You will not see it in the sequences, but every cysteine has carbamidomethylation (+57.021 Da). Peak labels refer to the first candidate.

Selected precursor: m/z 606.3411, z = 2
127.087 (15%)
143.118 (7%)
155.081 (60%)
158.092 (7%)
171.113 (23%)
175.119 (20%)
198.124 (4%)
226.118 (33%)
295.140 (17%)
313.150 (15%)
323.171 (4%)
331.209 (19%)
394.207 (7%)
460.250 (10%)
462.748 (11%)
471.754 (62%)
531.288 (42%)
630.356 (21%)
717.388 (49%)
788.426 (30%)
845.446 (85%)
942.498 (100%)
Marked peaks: 942.50 is y10, 845.45 is y9, 471.75 is y10++, 155.08 is int(PG), 717.39 is y7, 531.29 is y5, 226.12 is int(PGA), 788.43 is y8, 171.11 is b2, 630.36 is y6, 175.12 is y1, 331.21 is y3, 313.15 is int(PGAS), 127.09 is int(PG-CO), 462.75 is y10-H2O++, 460.25 is y4, 143.12 is a2, 158.09 is y1-NH3
Candidate: LGVPGASVAEGVR (99%)
Modified residues: none | Theoretical neutral mass: 1210.6670 Da | Intensity explained: 95% | Bond coverage: 10 of 12 | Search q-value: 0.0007 | Neutral mass: 1210.668 Da

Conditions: Taxon: Synechococcus elongatus PCC 7942 = FACHB-805. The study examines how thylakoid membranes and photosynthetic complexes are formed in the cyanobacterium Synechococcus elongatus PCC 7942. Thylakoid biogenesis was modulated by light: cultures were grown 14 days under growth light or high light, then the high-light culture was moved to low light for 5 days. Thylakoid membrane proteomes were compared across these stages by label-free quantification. Isolated thylakoid membranes digested in-solution with trypsin (Rapigest, ammonium bicarbonate), C18 StageTip desalting; nanoLC-MS/MS on a Q Exactive in data-dependent top-10 mode; label-free quantification in Progenesis QI. Conditions of this sample: strain: PCC 7942; material: isolated thylakoid membranes; genotype: wild type; medium: BG11; treatment: growth light (40 µmol photons m-2 s-1); time: 14 days. Proteolytic enzyme: trypsin. Data were collected on Q Exactive.